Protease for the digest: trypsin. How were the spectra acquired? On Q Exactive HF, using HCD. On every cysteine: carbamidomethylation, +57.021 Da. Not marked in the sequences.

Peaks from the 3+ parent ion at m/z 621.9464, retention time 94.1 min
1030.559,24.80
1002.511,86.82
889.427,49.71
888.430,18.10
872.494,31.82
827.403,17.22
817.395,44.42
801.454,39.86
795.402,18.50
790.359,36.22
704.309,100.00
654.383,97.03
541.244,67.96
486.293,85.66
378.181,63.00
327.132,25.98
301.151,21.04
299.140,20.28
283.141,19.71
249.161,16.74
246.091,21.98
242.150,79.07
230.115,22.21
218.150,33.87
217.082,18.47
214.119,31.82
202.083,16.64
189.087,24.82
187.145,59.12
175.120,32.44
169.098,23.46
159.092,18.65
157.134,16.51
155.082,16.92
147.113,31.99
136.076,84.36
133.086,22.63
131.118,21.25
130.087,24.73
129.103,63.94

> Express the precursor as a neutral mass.
From (m/z − 1.00728) × 3 we get 1862.817 Da.

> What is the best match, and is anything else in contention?
MNSLQADDTAIYYCAK (very high, 99%)

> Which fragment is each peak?
147.11 y1
218.15 y2
378.18 y3
541.24 y4
704.31 y5
817.40 y6
888.43 y7
246.09 b2
129.10 y1-18
130.09 y1-17
136.08 imm(Y)

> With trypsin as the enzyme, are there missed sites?
No missed cleavages.

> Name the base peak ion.
What appears at m/z 704.309 is y5, namely the last 5 residues (YYCAK), charge 1+.

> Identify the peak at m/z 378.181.
The peak at m/z 378.181 comes from y3, that is, the last 3 residues (CAK), charge 1+.